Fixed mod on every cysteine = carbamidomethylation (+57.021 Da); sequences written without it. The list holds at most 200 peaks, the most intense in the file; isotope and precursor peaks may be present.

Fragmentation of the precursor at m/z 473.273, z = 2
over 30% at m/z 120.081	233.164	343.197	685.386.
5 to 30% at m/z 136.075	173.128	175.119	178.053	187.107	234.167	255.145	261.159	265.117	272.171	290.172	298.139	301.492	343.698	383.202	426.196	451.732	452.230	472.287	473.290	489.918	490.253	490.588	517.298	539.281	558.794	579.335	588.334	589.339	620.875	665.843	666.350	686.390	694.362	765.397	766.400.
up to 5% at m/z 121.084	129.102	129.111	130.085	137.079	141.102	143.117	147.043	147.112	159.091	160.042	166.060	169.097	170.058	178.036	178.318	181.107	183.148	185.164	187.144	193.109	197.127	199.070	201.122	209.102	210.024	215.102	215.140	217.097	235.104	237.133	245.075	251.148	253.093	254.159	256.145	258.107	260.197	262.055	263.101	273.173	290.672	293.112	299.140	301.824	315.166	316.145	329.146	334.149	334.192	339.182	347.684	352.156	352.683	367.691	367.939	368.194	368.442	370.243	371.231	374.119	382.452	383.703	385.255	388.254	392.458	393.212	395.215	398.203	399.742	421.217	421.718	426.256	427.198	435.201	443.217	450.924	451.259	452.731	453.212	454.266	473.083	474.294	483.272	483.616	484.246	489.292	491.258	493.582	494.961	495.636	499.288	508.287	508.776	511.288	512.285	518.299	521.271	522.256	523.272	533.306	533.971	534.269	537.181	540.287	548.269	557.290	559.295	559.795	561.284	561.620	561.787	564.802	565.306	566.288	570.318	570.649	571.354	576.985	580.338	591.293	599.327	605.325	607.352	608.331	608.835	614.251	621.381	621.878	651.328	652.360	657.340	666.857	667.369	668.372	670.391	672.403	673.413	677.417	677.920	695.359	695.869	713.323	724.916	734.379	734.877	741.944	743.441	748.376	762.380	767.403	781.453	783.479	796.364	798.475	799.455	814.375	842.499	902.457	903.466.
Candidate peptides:
1) FLPAEQLK (prob. 99%)
Modifications: none; Calculated monoisotopic mass: 944.5331 Da; Bond coverage: 7 of 7; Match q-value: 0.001
Peak annotations:
y1 147.112
y2 260.197
y3 388.254
y4 517.298
y5 588.334
y6 685.386
y6^2 343.197
y7 798.475
y7^2 399.742
b2 261.159
y1-H2O 129.102
y1-NH3 130.085
y3-H2O 370.243
y3-NH3 371.231
y4-H2O 499.288
y5-H2O 570.318
y6-H2O 667.369
y6-H2O^2 334.192
y7-NH3 781.453
a2 233.164
int(PA-CO) 141.102
int(PA) 169.097
int(EQ) 258.107
int(PAE) 298.139
int(AEQ) 329.146
int(PAEQ) 426.196
int(PAEQL) 539.281
F immonium 120.081
F immonium M+1 121.084
a2 M+1 234.167
int(PAE) M+1 299.140
y6^2 M+1 343.698
int(PAEQ) M+1 427.198
y4 M+1 518.299
int(PAEQL) M+1 540.287
y5 M+1 589.339
y6-H2O M+1 668.372
y6 M+1 686.390

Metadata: The protease here was trypsin. The fragmentation method was HCD, and the measurements were made on LTQ Orbitrap Elite.